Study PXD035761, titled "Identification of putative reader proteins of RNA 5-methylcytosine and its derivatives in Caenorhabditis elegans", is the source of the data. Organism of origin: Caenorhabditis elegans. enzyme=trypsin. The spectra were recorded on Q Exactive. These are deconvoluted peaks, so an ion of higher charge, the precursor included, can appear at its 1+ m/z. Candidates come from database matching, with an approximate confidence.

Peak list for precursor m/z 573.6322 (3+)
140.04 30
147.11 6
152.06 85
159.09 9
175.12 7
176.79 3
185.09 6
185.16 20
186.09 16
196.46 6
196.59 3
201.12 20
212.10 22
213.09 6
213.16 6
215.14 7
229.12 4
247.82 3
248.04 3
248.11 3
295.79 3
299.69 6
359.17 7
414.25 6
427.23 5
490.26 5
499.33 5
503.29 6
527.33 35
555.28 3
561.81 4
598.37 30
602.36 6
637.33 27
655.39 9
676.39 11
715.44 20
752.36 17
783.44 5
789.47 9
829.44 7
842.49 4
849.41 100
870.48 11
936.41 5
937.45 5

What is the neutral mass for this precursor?
With 1.00728 as the proton mass, (m/z − 1.00728) × 3 = 1717.875 Da.

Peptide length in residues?
The peptide has 16 residues.

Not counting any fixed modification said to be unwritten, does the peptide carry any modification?
No reportable modification.

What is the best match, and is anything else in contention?
RSGLLAGQSPDFSEVR, 99%

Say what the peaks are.
y1 = 175.12 | int. SP = 185.09 | int. GQ = 186.09 | int. EV-CO = 201.12 | int. PD = 213.09 | int. EV = 229.12 | b6(2+) = 299.69 | b4 = 414.25 | b9-NH3(2+) = 427.23 | y4 = 490.26 | a5 = 499.33 | b5 = 527.33 | b6 = 598.37 | y5 = 637.33 | b7 = 655.39 | y6 = 752.36 | b8 = 783.44 | a9 = 842.49 | y7 = 849.41 | b9 = 870.48